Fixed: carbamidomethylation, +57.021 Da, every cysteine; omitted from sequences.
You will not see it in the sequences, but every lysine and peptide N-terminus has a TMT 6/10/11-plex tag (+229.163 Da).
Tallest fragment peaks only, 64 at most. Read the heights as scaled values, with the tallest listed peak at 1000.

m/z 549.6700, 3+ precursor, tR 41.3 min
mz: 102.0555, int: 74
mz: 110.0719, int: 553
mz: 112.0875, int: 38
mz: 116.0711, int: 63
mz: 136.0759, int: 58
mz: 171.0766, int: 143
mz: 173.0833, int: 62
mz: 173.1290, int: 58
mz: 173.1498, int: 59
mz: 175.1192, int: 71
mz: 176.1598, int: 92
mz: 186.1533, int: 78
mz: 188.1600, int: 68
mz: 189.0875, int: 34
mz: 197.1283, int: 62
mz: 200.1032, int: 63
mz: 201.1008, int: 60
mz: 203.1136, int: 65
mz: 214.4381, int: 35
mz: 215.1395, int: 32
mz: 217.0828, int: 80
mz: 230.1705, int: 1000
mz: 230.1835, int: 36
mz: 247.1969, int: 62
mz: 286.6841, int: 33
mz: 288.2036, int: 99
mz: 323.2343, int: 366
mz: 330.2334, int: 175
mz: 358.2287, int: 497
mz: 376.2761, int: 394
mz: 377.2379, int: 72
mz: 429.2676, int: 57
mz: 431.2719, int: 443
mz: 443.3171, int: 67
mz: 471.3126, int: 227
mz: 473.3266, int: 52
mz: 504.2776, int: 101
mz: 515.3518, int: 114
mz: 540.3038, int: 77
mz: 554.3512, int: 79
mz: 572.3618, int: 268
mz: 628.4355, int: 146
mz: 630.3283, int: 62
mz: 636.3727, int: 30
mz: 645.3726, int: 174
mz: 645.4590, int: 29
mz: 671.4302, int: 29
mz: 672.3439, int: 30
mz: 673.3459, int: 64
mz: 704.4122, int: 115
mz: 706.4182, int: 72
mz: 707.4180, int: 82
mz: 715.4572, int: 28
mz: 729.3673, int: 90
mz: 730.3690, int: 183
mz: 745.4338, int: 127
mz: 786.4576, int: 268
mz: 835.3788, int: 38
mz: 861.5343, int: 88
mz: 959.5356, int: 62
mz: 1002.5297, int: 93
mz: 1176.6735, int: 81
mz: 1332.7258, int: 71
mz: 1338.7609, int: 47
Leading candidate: QITVDSELRK (confidence 0.99)
PTMs: only the fixed ones
Elemental formula: C66[13C]8H129N17[15N]2O22
Precursor mass error: +6.9 ppm
Share of listed intensity explained: 59%
Bonds covered: 7 of 9
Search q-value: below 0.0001
Residues the ladder does not order: S6-E7, L8-R9
Peak identities:
| m/z | ion |
|---|---|
| 230.17 | tag ion |
| 358.23 | b(1) |
| 431.27 | y(5)²⁺ |
| 376.28 | y(1) |
| 323.23 | y(3)²⁺ |
| 572.36 | b(3) |
| 786.46 | b(5) |
| 471.31 | b(2) |
| 330.23 | a(1) |
| 628.44 | y(3)-NH3 |
| 515.35 | y(2)-NH3 |
| 1002.53 | b(7) |
| 861.53 | y(5) |
| 1176.67 | y(8) |
| 217.08 | int. SE |
| 554.35 | b(3)-H2O |
| 102.06 | imm(E) |
| 443.32 | a(2) |
| 959.54 | y(6)-NH3 |
| 197.13 | int. IT-H2O |
| 112.09 | imm(R-NH3) |
| 189.09 | int. SE-CO |
| 215.14 | int. IT |
| 671.43 | b(4) |
| 645.46 | y(3) |

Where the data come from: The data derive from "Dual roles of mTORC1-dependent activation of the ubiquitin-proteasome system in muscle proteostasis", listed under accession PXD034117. The sample originates from Mus musculus. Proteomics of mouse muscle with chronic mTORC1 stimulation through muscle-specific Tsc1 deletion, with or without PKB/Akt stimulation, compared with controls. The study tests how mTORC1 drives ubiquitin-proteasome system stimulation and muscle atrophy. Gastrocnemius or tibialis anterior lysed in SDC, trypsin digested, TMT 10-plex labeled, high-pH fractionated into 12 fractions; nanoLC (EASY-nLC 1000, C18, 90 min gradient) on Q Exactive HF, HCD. The protease used was trypsin. Spectra were acquired on Q Exactive HF.